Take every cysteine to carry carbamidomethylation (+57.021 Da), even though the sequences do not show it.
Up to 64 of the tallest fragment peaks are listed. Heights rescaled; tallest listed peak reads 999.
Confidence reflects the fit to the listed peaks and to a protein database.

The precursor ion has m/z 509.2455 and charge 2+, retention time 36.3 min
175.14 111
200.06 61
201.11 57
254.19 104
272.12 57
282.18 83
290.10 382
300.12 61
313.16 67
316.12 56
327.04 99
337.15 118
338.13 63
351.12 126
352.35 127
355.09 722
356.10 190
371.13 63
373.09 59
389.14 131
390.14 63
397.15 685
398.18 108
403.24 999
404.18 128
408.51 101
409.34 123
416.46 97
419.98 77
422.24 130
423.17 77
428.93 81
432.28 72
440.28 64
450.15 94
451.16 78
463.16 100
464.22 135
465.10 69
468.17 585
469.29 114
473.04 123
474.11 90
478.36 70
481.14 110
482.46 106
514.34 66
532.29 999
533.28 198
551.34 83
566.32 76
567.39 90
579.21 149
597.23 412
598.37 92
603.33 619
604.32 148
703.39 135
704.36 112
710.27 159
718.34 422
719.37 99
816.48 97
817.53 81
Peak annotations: [(403.24, "y3"), (532.29, "y4"), (397.15, "b4-H2O"), (603.33, "y5"), (468.17, "b5-H2O"), (718.34, "y6"), (597.23, "b6-H2O"), (290.10, "y2"), (533.28, "y4 M+1"), (710.27, "b7-H2O"), (604.32, "y5 M+1"), (404.18, "y3 M+1"), (469.29, "b5-H2O M+1"), (175.14, "y1"), (398.18, "b4-H2O M+1"), (719.37, "y6 M+1"), (416.46, "y7^2+"), (598.37, "b6-H2O M+1"), (282.18, "b3-H2O"), (514.34, "y4-H2O"), (300.12, "b3")]
Candidates, best first:
  EGLDAELDR	99%
Modifications: none; Formula: C41H68N12O18; Calculated mass: 1016.4775 Da; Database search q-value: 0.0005; Residues the ladder does not order: E1-G2

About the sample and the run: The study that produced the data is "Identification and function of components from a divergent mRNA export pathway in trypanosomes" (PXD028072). The sample was taken from Trypanosoma cruzi Dm28c. Sample details: strain: Dm28c; treatment: pull-down bait TceIF4AIII. Proteolytic enzyme: trypsin. MS instrument: LTQ Orbitrap XL ETD. Fragment masses are of low resolution, good to about 0.5 m/z.